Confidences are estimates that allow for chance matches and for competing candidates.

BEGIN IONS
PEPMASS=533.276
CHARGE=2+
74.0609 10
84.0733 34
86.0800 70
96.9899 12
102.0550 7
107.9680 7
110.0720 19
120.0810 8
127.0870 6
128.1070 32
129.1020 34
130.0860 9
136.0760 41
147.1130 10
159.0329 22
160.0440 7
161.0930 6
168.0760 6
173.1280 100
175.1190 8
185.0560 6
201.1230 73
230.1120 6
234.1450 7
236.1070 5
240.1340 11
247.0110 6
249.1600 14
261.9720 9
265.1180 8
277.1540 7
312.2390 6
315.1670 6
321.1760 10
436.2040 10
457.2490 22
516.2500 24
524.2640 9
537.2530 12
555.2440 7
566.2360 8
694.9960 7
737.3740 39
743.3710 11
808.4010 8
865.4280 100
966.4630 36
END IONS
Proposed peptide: VTGASLTDSSK, 99%
Intensity explained: 53%
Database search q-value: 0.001
Precursor neutral mass: 1064.537 Da
Fragment annotation:
147.1130	y1 +K
234.1450	y2 +S
321.1760	y3 +S
436.2040	y4 +D
537.2530	y5 +T
737.3740	y7 +SL
808.4010	y8 +A
865.4280	y9 +G
966.4630	y10 +T
201.1230	b2 +VT
129.1020	y1-H2O
130.0860	y1-NH3
240.1340	b3-H2O
173.1280	a2
524.2640	precursor-H2O^2+
230.1120	internal-TGA
74.0609	T immonium

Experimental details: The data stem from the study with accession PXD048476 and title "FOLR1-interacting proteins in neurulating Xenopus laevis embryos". The sample derives from Xenopus laevis. The digesting enzyme was trypsin. Data acquired on Q Exactive.